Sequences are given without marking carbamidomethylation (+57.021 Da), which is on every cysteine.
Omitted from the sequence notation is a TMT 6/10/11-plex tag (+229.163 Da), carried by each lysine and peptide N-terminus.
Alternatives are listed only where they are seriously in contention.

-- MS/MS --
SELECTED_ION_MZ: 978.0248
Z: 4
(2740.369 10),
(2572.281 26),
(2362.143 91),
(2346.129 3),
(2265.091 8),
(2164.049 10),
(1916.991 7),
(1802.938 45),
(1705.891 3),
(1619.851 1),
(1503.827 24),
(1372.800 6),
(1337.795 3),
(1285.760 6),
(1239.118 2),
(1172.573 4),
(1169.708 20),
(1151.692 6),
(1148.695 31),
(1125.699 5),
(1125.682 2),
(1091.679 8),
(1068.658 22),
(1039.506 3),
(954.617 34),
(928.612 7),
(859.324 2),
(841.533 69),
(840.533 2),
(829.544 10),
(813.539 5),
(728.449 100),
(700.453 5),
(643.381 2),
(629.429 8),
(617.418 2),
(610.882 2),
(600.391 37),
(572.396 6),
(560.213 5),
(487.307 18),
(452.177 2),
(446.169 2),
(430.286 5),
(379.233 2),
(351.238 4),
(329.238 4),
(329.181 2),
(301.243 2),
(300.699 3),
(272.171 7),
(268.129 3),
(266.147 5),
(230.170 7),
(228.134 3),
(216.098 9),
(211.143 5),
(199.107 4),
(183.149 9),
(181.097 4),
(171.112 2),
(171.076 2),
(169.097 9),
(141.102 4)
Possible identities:
- VTGIQLLNTPAPLPTSCNPSDMSHGYVTVKPR: 0.99
Molecular formula: C166[13C]8H284N44[15N]2O51S2
Theoretical neutral mass: 3908.0694 Da
Error: +0.2 ppm
Explained intensity: 94%
Bond coverage: 24 of 31
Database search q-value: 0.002
From protein: Bifunctional epoxide hydrolase 2 (EPHX2, P34913)
Residues: 216-247
Species: Homo sapiens
Measured neutral mass: 3908.070 Da
Order not fixed by the main ion series: P10-A11, P12-L13, S16-C17, S20-D21, M22-S23, T28-V29, P31-R32
Fragment ions: y(2) +PR = 272.17 | y(3) +K = 629.43 | y(5) +TV = 829.54 | y(6) +V = 928.61 | y(7) +Y = 1091.68 | y(8) +G = 1148.70 | y(9) +H = 1285.76 | y(9)^2+ = 643.38 | y(11) +MS = 1503.83 | y(13) +SD = 1705.89 | y(14) +P = 1802.94 | y(15) +N = 1916.99 | y(17) +SC = 2164.05 | y(18) +T = 2265.09 | y(19) +P = 2362.14 | y(21) +PL = 2572.28 | y(23) +PA = 2740.37 | b(1) +V = 329.24 | b(2) +T = 430.29 | b(3) +G = 487.31 | b(4) +I = 600.39 | b(5) +Q = 728.45 | b(6) +L = 841.53 | b(7) +L = 954.62 | b(8) +N = 1068.66 | b(9) +T = 1169.71 | b(11) +PA = 1337.80 | y(19)-H2O^2+ = 1172.57 | b(9)-H2O = 1151.69 | a(1) = 301.24 | a(4) = 572.40 | a(5) = 700.45 | a(6) = 813.54 | internal-PA-CO = 141.10 | internal-PA = 169.10 | internal-GI = 171.11 | internal-TP-H2O = 181.10 | internal-PL-CO = 183.15 | internal-TP = 199.11 | internal-PL = 211.14 | internal-NT = 216.10 | internal-LN = 228.13 | internal-PAP = 266.15 | internal-LNT = 329.18 | internal-PAPL = 379.23 | internal-PTSC = 446.17 | internal-PTSCN = 560.21 | tag ion = 230.17

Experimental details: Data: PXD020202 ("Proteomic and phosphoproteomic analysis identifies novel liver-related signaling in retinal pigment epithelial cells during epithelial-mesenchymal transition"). The sample was obtained from Homo sapiens. Conditions of this sample: strain: hiPSC-derived retinal pigment epithelium (from IMR-90 fibroblast iPSCs); material: cells. The enzyme used for digestion was trypsin. The mass spectrometer was Q Exactive. Note that fragments of known charge are reported as if singly charged.